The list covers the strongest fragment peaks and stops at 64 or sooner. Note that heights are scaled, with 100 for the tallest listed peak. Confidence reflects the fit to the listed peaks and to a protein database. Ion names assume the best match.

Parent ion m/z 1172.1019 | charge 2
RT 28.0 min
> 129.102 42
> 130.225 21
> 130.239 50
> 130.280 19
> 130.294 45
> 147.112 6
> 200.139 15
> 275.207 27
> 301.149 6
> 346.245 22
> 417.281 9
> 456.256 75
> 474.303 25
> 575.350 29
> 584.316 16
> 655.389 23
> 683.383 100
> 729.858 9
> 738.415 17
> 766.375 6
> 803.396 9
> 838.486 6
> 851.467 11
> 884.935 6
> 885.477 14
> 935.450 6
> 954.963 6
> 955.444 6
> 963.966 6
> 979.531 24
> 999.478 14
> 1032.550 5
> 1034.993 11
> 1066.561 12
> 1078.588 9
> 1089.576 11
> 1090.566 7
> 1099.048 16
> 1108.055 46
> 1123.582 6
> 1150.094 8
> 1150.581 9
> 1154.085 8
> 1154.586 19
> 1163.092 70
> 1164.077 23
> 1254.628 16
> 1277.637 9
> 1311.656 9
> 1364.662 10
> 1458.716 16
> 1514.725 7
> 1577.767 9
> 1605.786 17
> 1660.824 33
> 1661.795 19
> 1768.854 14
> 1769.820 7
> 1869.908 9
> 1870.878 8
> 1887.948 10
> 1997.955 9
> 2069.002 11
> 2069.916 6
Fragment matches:
147.112 → y1
275.207 → y2
346.245 → y3
417.281 → y4
474.303 → y5
575.350 → y6
738.415 → y7
885.477 → y8
1032.550 → y9
1089.576 → y10
1277.637 → y12
1364.662 → y13
1660.824 → y16
1887.948 → y18
456.256 → b4
584.316 → b5
683.383 → b6
851.467 → b8
979.531 → b9
1066.561 → b10
1123.582 → b11
1254.628 → b12
1311.656 → b13
1458.716 → b14
729.858 → b14²⁺
1605.786 → b15
803.396 → b15²⁺
1768.854 → b16
884.935 → b16²⁺
1869.908 → b17
935.450 → b17²⁺
963.966 → b18²⁺
1997.955 → b19
999.478 → b19²⁺
2069.002 → b20
1034.993 → b20²⁺
1099.048 → b21²⁺
129.102 → y1-H2O
954.963 → b18-H2O²⁺
955.444 → b18-NH3²⁺
655.389 → a6
1163.092 → p-H2O²⁺
200.139 → AK internal
301.149 → TGAA internal
Proposed peptide: LRADQVPAQSGMGFFYTGAAKK, 99%
Modifications: none; Calculated mass: 2342.1841 Da; Error: +2.2 ppm; Intensity explained: 71%; Cleavages seen: 17 of 21; Organism: Akkermansia muciniphila; Neutral mass: 2342.189 Da; Order not fixed by the main ion series: L1-D4, P7-A8

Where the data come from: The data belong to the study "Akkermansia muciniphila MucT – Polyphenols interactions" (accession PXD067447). Source species: Akkermansia muciniphila ATCC BAA-835. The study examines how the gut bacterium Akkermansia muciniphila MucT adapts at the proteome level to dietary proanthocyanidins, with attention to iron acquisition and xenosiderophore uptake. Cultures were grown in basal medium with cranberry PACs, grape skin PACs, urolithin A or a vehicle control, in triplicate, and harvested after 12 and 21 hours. The sample: strain: MucT (ATCC BAA-835); material: cells; medium: basal medium; treatment: vehicle control; time: 21 h. The protease here was trypsin. Precursors were fragmented using HCD; instrument: Orbitrap Exploris 480.